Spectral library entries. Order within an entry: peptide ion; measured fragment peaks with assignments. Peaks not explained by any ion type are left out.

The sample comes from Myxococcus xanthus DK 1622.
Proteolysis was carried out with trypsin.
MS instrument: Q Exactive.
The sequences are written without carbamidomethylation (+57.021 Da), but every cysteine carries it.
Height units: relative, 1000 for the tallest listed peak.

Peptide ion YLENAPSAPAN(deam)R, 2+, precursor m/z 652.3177
    102.055,20 "Imm-E"
    136.076,543 "Imm-Y"
    158.092,35 "y1-NH3"
    169.097,23 "int(AP)"
    175.119,216 "y1"
    185.093,16 "int(PS)"
    186.087,51 "int(NA)"
    215.139,24 "int(LE-CO)"
    226.082,69 "int(EN-H2O)"
    238.118,27 "int(APS-H2O)"
    243.133,50 "int(LE)"
    244.093,93 "int(EN)"
    249.160,624 "a2"
    256.129,20 "int(APS)"
    272.134,48 "y2-H2O"
    273.117,12 "y2-NH3"
    277.155,266 "b2"
    290.146,116 "y2"
    297.120,58 "int(ENA-H2O)"
    315.130,100 "int(ENA)"
    357.180,149 "y7(2+)"
    361.182,37 "y3"
    406.199,67 "b3"
    428.214,42 "int(LENA)"
    440.225,18 "y4-H2O"
    441.208,31 "y4-NH3"
    458.236,223 "y4"
    503.215,26 "b4-NH3"
    520.241,28 "b4"
    529.274,46 "y5"
    563.284,28 "a5"
    574.253,25 "b5-NH3"
    591.277,107 "b5"
    616.305,72 "y6"
    643.316,19 "parent-H2O(2+)"
    695.349,38 "y7-H2O"
    713.358,1000 "y7"
    784.396,169 "y8"
    881.411,22 "y9-NH3"
    898.438,198 "y9"
    1009.471,34 "y10-H2O"
    1010.455,44 "y10-NH3"
    1027.481,200 "y10"
Reliability: 99%

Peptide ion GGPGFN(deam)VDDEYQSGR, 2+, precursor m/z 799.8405
    120.081,133 "Imm-F"
    127.087,36 "int(GP-CO)"
    136.076,42 "Imm-Y"
    155.082,298 "int(GP)"
    175.119,99 "y1"
    194.093,23 "b3-H2O"
    212.103,93 "b3"
    232.140,28 "y2"
    241.130,33 "a4"
    269.124,342 "b4"
    302.150,141 "y3-NH3"
    319.173,201 "y3"
    362.169,21 "int(FN(deam)V)"
    388.198,321 "a5"
    416.193,146 "b5"
    417.176,207 "int(PGFN(deam))"
    447.231,71 "y4"
    513.208,68 "b6-H2O"
    516.245,71 "int(PGFN(deam)V)"
    610.291,121 "y5"
    665.784,31 "y11(2+)"
    739.336,210 "y6"
    742.817,302 "y13(2+)"
    854.363,166 "y7"
    969.391,533 "y8"
    1068.458,327 "y9"
    1166.463,88 "y10-NH3"
    1183.488,1000 "y10"
    1330.552,161 "y11"
    1387.585,159 "y12"
Reliability: 99%

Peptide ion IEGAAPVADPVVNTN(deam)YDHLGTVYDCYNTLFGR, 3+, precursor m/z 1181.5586
    243.134,470 "b2"
    258.109,382 "int(EGA)"
    263.141,140 "int(VY)"
    268.166,229 "int(APV)"
    296.197,42 "int(PVV)"
    300.155,513 "b3"
    312.156,43 "int(DPV)"
    313.188,49 "int(VVN)"
    329.146,851 "int(EGAA)"
    339.201,41 "int(AAPV)"
    343.197,190 "a4"
    371.193,368 "b4"
    379.207,173 "y3"
    383.193,1000 "int(PVAD)"
    414.236,421 "a5"
    424.217,38 "b5-H2O"
    442.230,297 "b5"
    480.248,50 "int(PVADP)"
    492.294,46 "y4"
    579.313,142 "int(PVADPV)"
    593.338,64 "y5"
    626.313,118 "int(PVVNTN(deam))"
    638.354,118 "b7"
    707.388,36 "y6"
    824.412,38 "b9"
    908.433,66 "y15(2+)"
    1030.478,423 "y8"
    1047.470,54 "y17(2+)"
    1145.504,53 "y9"
    1146.509,113 "y19-H2O(2+)"
    1155.514,124 "y19(2+)"
    1212.529,161 "y20(2+)"
    1262.072,57 "y21(2+)"
    1308.566,269 "y10"
    1351.109,113 "y23-H2O(2+)"
    1360.133,685 "y23(2+)"
    1407.643,186 "y11"
    1417.635,158 "y24(2+)"
    1453.164,113 "y25(2+)"
    1508.677,54 "y12"
    1551.224,393 "y27(2+)"
    1565.708,435 "y13"
    1678.812,191 "y14"
    1815.840,189 "y15"
    1816.847,229 "y15+i"
    2093.944,168 "y17"
    2208.954,63 "y18"
    2209.966,137 "y18+i"
    2424.020,125 "y20"
Reliability: 98%

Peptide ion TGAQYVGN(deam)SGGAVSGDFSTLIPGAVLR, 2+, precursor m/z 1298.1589
    200.103,33 "int(AQ)"
    230.114,38 "b3"
    257.124,20 "int(GAQ)"
    263.140,58 "int(YV)"
    288.201,32 "y2"
    292.130,13 "int(QY)"
    358.172,78 "b4"
    387.272,17 "y3"
    391.197,17 "int(QYV)"
    458.307,12 "y4"
    493.240,37 "a5"
    503.223,20 "b5-H2O"
    504.215,18 "b5-NH3"
    515.336,12 "y5"
    521.234,96 "b5"
    592.309,14 "a6"
    602.295,35 "b6-H2O"
    612.383,1000 "y6"
    620.303,64 "b6"
    677.321,13 "b7"
    725.466,103 "y7"
    774.342,16 "b8-H2O"
    838.550,36 "y8"
    879.391,13 "b9"
    939.596,38 "y9"
    1026.630,44 "y10"
    1064.460,35 "b12"
    1145.526,12 "b13-H2O"
    1163.516,15 "b13"
    1173.694,68 "y11"
    1345.739,76 "y13"
    1432.776,188 "y14"
    1531.843,81 "y15"
    1602.884,19 "y16"
    1659.923,38 "y17"
    1716.925,97 "y18"
    1803.950,110 "y19"
    1918.990,48 "y20"
    1957.993,16 "y21-H2O"
    1958.953,20 "y21-NH3"
    1976.029,200 "y21"
    2075.096,78 "y22"
    2238.123,20 "y23"
Reliability: 99%

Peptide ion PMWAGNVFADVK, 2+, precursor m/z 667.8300
    104.053,145 "Imm-M"
    120.081,343 "Imm-F"
    129.102,367 "y1-H2O"
    130.086,121 "y1-NH3"
    147.113,283 "y1"
    159.092,436 "Imm-W"
    201.106,1000 "a2"
    229.100,666 "b2"
    246.181,299 "y2"
    286.141,71 "int(ADV)"
    334.140,62 "int(FAD)"
    342.178,59 "int(AGNV)"
    361.205,110 "y3"
    415.179,201 "b3"
    432.246,135 "y4"
    486.216,93 "b4"
    579.315,141 "y5"
    678.384,48 "y6"
    756.348,78 "b7"
    849.446,307 "y8"
    920.483,326 "y9"
    1106.563,388 "y10"
    1237.613,83 "y11"
Reliability: 99%

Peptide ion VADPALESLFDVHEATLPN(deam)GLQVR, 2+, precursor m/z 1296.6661
    282.182,74 "int(PAL)"
    284.124,72 "int(ADP)"
    411.223,83 "int(PALE)"
    454.229,97 "b5"
    567.314,91 "b6"
    572.352,1000 "y5"
    687.378,163 "y6"
    696.356,91 "b7"
    766.405,49 "y14-H2O(2+)"
    784.430,843 "y7"
    998.559,173 "y9"
    1069.601,224 "y10"
    1145.589,64 "y21-NH3(2+)"
    1198.627,224 "y11"
    1288.155,69 "parent-NH3(2+)"
    1335.700,293 "y12"
    1336.694,355 "y12+i"
    1434.782,216 "y13"
    1435.778,241 "y13+i"
    1523.741,72 "b14"
    1549.800,85 "y14"
    1696.859,188 "y15"
    1697.877,351 "y15+i"
Reliability: 99%